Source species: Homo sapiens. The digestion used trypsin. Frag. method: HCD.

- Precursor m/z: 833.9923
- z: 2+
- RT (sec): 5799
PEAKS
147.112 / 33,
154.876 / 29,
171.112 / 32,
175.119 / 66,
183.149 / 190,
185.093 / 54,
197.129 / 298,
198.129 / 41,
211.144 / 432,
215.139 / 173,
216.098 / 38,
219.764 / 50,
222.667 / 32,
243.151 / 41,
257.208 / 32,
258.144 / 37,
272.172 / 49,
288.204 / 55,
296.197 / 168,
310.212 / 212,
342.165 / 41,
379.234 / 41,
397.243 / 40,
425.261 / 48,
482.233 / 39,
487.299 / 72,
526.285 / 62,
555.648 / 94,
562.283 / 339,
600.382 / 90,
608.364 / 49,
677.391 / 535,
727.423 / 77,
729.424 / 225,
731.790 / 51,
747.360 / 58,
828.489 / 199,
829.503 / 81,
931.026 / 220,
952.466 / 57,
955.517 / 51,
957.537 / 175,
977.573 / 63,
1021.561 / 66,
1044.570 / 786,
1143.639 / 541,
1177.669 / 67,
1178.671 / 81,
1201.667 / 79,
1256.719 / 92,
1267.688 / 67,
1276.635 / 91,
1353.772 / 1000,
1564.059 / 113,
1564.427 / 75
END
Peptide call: ITVPLVSEVQ[Deamidated]IAQLR
Assignment confidence: 0.99
Molecular formula: C75H131N19O23
Precursor error: +2.1 ppm
From protein: Extended synaptotagmin-2 (ESYT2, A0FGR8)
Residues: 365-379
Organism: Homo sapiens
Labelled peaks:
mz,ion
175.119,y1
183.149,int(PL-CO)
197.129,b2-H2O
198.129,b2-H2O iso1
211.144,int(PL)
215.139,b2
288.204,y2
296.197,b3-H2O
310.212,int(VPL)
397.243,int(PLVS)
487.299,y4
526.285,int(PLVSE)
600.382,y5
677.391,y12^2+
729.424,y6
828.489,y7
957.537,y8
1044.570,y9
1143.639,y10
1256.719,y11
1353.772,y12